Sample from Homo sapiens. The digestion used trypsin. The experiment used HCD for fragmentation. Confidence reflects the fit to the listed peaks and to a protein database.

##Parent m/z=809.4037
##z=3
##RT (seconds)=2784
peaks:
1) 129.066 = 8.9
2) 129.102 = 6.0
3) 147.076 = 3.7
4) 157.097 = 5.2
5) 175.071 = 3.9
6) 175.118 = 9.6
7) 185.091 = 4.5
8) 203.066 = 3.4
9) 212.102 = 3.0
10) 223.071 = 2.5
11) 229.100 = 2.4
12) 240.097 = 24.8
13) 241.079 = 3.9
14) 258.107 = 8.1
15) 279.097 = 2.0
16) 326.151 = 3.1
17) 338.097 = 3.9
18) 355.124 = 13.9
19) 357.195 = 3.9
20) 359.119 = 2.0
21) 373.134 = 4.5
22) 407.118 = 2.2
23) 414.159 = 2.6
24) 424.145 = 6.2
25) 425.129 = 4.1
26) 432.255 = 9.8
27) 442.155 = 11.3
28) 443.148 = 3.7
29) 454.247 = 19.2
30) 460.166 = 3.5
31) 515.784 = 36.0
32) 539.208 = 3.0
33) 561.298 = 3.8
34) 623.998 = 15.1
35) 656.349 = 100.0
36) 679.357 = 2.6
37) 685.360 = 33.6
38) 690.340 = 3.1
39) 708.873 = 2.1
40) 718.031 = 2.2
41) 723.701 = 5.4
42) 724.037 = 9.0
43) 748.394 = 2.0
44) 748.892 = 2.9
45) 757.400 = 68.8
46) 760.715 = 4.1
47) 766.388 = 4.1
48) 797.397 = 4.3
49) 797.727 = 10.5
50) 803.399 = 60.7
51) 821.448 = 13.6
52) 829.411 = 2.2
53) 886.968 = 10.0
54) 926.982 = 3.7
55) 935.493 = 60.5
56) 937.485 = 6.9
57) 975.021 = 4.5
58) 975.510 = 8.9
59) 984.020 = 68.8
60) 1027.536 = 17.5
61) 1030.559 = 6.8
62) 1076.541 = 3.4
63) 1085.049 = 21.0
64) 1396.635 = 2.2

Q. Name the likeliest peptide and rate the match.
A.
1. EQDSPPMKPSALDAIREETGVR	firm

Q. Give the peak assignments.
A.
| m/z | ion |
|---|---|
| 129.102 | int. GV-CO |
| 157.097 | int. GV |
| 175.071 | int. DS-CO |
| 175.118 | y1 |
| 185.091 | int. SP |
| 203.066 | int. DS |
| 229.100 | int. PM |
| 240.097 | b2-H2O |
| 241.079 | b2-NH3 |
| 258.107 | b2 |
| 326.151 | int. PPM |
| 355.124 | b3-H2O |
| 357.195 | int. PMK |
| 373.134 | b3 |
| 432.255 | y4 |
| 442.155 | b4-H2O |
| 454.247 | int. PPMK |
| 460.166 | b4 |
| 515.784 | y9^2 |
| 539.208 | b5-H2O |
| 561.298 | y5 |
| 656.349 | y12-H2O^2 |
| 685.360 | y19^3 |
| 690.340 | y6 |
| 708.873 | y13^2 |
| 723.701 | y20^3 |
| 724.037 | y20^3 13C |
| 748.394 | y14-H2O^2 |
| 748.892 | y14-NH3^2 |
| 757.400 | y14^2 |
| 766.388 | y21^3 |
| 803.399 | p-H2O^3 |
| 821.448 | y15^2 |
| 829.411 | y7-NH3 |
| 886.968 | y16^2 |
| 926.982 | y17-NH3^2 |
| 935.493 | y17^2 |
| 975.021 | y18-H2O^2 |
| 975.510 | y18-NH3^2 |
| 984.020 | y18^2 |
| 1027.536 | y19^2 |
| 1030.559 | y9 |
| 1076.541 | y20-NH3^2 |
| 1085.049 | y20^2 |
| 1396.635 | b13 |